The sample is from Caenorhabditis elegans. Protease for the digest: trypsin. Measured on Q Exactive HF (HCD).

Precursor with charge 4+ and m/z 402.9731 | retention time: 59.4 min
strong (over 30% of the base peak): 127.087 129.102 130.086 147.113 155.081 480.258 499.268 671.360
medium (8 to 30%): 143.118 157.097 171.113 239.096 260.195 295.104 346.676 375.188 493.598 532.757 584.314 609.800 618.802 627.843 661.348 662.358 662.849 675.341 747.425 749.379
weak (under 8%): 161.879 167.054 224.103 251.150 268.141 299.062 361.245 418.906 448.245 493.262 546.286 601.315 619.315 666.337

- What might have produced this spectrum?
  {"IGPSHRVDKEETIK": "99%"}

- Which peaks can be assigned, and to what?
  127.087  GP-CO internal
129.102  y1-H2O
130.086  y1-NH3
143.118  a2
147.113  y1
155.081  GP internal
171.113  b2
260.195  y2
361.245  y3
480.258  y12+++
499.268  y13+++
601.315  y5-H2O
627.843  y10++
662.358  y11-H2O++
662.849  y11-NH3++
666.337  b12-H2O++
671.360  y11++
675.341  b12++
747.425  b7

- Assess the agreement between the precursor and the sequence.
  theoretical_mz=402.9731; error=+0.1 ppm.

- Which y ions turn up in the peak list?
  y1, y2, y3, y10, y11, y12 and y13.

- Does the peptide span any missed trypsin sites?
  2 in total, after R6 and K9.